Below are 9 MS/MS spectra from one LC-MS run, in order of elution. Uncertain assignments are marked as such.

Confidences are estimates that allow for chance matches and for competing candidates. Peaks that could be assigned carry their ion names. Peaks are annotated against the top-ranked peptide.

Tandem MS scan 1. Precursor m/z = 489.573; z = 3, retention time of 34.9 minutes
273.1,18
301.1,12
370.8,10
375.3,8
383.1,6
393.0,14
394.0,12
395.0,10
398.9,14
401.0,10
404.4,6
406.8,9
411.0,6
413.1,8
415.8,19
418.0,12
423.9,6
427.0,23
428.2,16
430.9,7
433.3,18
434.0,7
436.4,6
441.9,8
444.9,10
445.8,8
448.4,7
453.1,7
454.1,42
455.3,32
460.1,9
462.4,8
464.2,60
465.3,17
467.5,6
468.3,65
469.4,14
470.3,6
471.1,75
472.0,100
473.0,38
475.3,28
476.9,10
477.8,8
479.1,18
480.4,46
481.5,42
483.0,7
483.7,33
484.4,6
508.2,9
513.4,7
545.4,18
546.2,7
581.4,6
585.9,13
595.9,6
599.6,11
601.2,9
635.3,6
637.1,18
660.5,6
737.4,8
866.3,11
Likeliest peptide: unidentified

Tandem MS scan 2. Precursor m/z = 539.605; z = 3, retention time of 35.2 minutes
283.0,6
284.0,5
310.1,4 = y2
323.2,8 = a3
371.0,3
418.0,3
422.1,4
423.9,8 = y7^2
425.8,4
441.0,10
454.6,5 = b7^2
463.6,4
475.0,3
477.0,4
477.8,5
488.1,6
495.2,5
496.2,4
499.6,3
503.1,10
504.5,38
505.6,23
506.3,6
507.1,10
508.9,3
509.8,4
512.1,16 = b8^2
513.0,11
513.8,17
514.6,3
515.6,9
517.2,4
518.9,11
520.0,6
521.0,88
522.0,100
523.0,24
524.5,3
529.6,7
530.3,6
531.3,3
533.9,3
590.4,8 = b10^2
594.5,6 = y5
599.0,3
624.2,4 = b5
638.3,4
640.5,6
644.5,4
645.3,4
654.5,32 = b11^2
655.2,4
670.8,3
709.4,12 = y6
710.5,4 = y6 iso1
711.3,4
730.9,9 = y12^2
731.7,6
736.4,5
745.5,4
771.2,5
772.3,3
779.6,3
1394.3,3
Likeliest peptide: RPPLC(+57.02)FHN(+0.98)GVQYK
Est. probability: 98%
Modified residues: carbamidomethylation on C5 and deamidation on N8
Monoisotopic mass: 1615.7929 Da

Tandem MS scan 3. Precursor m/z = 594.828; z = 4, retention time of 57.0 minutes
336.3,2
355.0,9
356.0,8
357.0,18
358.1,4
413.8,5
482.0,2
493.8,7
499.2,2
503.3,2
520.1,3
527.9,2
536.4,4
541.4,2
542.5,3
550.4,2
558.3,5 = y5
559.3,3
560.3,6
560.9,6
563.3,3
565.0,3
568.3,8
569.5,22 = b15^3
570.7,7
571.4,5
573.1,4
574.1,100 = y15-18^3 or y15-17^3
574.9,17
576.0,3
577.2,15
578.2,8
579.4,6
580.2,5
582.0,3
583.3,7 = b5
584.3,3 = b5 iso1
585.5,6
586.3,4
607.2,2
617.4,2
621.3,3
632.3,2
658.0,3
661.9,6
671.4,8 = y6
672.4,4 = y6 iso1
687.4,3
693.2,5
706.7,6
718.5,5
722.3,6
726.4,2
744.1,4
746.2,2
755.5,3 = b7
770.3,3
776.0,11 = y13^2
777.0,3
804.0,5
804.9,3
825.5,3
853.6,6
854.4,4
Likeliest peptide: RIVITGDADIDH(+57.02)DQVLVQAIK
Est. probability: 45%
Alternatives: RIVITGDADIDHD(+57.02)QVLVQAIK, 15%; RIVITGDADID(+57.02)HDQVLVQAIK, 15%; something unlisted, 25%

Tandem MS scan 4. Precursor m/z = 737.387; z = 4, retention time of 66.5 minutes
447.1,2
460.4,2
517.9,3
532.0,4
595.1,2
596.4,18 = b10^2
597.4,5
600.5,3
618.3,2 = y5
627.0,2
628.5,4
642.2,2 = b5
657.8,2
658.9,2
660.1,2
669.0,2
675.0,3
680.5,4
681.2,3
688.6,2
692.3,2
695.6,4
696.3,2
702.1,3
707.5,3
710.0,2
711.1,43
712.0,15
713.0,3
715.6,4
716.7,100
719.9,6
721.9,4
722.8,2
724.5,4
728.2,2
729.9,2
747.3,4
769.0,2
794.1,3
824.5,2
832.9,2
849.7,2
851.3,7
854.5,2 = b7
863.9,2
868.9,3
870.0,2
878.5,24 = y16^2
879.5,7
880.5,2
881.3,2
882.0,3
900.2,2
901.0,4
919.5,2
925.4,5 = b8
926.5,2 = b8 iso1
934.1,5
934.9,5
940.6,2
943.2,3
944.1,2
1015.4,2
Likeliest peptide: (+57.02)-RLEGELVAHEPAVQNVLDTAESLRDK
Est. probability: 50%
Alternatives: RLE(+57.02)GELVAHEPAVQNVLDTAESLRDK, 5%; RLEGE(+57.02)LVAHEPAVQNVLDTAESLRDK, 5%; something unlisted, 40%

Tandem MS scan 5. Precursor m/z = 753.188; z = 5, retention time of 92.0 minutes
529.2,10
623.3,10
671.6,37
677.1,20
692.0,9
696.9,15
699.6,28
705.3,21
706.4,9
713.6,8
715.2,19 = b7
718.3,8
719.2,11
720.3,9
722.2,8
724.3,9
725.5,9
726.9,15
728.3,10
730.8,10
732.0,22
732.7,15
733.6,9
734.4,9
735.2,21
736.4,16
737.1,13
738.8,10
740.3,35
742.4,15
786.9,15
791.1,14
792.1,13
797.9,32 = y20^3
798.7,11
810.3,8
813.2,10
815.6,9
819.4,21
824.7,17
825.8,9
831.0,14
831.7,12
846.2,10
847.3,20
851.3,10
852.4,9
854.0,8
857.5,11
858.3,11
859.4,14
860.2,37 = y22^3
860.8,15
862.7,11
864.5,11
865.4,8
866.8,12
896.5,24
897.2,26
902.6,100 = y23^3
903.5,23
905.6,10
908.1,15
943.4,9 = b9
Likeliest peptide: SSIAELNNNIQSVSDTSSVTFQYLTLLKDMWKK with an M+1 precursor
Est. probability: 50%
Alternatives: something unlisted, 50%

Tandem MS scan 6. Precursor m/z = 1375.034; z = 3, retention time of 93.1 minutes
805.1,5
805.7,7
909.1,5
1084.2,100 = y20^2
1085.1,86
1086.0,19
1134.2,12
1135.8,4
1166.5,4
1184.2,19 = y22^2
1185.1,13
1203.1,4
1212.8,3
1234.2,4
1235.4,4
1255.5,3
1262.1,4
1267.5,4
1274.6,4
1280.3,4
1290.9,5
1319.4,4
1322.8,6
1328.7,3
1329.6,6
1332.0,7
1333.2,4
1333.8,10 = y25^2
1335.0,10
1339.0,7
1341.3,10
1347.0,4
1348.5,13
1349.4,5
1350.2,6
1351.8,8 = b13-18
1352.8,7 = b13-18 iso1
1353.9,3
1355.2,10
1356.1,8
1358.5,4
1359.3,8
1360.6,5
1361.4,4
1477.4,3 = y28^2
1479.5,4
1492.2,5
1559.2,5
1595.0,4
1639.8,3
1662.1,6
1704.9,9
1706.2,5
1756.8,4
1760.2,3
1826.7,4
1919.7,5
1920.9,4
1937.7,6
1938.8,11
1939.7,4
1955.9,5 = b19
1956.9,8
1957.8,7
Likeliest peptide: TVSSVLQSGFYSLSSLVTVPSSTWPSQTVIC(+57.02)NVAHPASK with an M+1 precursor
Est. probability: 25%
Alternatives: TVSSVLQSGFYSLSSLVTVPSSTWPSQTVIC(+57.02)N(+0.98)VAHPASK, 15%; TVSSVLQSGFYSLSSLVTVPSSTWPSQ(+0.98)TVIC(+57.02)NVAHPASK, 5%; something unlisted, 55%

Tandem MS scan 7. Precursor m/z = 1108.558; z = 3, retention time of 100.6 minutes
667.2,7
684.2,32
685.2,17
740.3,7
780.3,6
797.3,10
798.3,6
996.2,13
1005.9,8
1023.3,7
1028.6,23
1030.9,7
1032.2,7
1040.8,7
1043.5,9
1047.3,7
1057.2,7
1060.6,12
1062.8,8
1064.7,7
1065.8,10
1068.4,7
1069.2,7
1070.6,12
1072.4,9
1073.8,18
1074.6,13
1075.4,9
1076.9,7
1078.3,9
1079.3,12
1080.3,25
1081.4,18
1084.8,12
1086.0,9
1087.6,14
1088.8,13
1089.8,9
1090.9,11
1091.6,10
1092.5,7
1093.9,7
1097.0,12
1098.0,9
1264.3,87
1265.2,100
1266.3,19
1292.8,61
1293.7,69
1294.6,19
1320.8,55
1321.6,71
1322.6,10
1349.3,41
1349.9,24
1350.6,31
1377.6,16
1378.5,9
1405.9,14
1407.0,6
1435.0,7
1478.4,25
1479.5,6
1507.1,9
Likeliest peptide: unidentified

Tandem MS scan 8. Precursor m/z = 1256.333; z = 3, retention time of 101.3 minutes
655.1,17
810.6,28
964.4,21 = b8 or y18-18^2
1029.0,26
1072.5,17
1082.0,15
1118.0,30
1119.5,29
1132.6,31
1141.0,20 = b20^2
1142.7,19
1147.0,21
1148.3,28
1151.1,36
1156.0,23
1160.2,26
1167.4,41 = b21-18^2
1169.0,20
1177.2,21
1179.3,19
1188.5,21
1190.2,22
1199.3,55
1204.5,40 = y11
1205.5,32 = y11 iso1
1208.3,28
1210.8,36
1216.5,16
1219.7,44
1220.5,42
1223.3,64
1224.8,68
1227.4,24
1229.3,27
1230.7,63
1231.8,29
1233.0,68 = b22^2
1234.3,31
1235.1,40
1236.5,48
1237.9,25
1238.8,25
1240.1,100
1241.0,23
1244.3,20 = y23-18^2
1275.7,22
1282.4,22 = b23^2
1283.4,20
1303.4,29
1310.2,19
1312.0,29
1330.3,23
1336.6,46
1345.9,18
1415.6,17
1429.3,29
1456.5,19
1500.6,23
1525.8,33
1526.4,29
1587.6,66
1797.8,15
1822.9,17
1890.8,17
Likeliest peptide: (+57.02)-RIQSIPLVIGQFLEAVDQNTAIVGSTTGSNYYVR
Est. probability: 35%
Alternatives: something unlisted, 65%

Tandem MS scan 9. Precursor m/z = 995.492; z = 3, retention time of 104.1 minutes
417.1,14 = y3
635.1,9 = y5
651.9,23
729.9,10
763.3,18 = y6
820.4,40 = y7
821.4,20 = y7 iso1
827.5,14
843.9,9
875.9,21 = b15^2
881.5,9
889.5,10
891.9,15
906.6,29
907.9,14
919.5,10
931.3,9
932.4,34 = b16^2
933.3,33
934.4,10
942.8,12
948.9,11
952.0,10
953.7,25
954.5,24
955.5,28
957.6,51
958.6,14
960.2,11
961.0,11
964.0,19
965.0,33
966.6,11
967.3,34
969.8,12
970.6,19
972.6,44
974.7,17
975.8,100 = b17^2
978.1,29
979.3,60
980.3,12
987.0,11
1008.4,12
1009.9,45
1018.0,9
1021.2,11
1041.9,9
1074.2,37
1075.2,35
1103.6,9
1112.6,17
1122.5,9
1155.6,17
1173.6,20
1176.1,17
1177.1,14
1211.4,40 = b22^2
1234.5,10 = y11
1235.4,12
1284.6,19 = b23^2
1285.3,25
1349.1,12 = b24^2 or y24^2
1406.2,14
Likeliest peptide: (+57.02)-AC(+57.02)HILEC(+57.02)PEGLAQDVISTIGQAFELR
Est. probability: 20%
Alternatives: AC(+57.02)H(+57.02)ILEC(+57.02)PEGLAQDVISTIGQAFELR, 10%; something unlisted, 70%

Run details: Digestion enzyme: trypsin. Precursors were fragmented using CID. Fragment m/z values are accurate only to about 0.5.